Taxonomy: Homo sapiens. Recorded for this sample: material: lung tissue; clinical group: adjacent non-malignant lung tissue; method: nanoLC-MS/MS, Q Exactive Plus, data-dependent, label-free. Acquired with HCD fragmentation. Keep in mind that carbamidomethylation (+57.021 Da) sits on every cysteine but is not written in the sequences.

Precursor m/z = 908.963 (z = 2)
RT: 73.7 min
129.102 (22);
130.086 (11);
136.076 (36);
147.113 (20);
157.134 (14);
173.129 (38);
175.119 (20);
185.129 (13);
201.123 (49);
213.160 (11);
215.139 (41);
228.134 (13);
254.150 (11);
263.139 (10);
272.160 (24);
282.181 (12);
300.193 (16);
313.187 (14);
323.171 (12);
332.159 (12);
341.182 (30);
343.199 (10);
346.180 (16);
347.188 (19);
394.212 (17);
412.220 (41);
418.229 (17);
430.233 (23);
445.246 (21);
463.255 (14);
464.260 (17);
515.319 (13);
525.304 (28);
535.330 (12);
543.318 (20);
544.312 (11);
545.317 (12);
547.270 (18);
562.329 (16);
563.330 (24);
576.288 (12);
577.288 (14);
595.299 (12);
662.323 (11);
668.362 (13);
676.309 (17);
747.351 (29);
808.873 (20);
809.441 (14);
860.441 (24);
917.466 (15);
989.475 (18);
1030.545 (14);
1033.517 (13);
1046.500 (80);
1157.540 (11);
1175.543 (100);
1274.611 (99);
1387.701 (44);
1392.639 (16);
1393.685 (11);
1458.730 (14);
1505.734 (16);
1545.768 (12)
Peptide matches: {"SLASALVEGEIAEEAAEK": "confident, 99%"}
Modifications: none; Molecular formula: C77H129N19O31; Calculated monoisotopic mass: 1815.9102 Da; Matched intensity: 63%; Cleavages seen: 15 of 17; Protein match: Caveolae-associated protein 2 (CAVIN2, O95810); Location: 341-358; Observed mass: 1815.911 Da
Matched peaks: {"y1": 147.113, "y3": 347.188, "y4": 418.229, "y5": 547.270, "y6": 676.309, "y7": 747.351, "y8": 860.441, "y9": 989.475, "y10": 1046.500, "y11": 1175.543, "y12": 1274.611, "y13": 1387.701, "y14": 1458.730, "y15": 1545.768, "b2": 201.123, "b3": 272.160, "b5": 430.233, "b6": 543.318, "y1-H2O": 129.102, "y1-NH3": 130.086, "y11-H2O": 1157.540, "b3-H2O": 254.150, "b4-H2O": 341.182, "b5-H2O": 412.220, "b6-H2O": 525.304, "a2": 173.129, "a6": 515.319, "internal-LA-CO": 157.134, "internal-LA": 185.129, "internal-LV": 213.160, "internal-LASA": 343.199}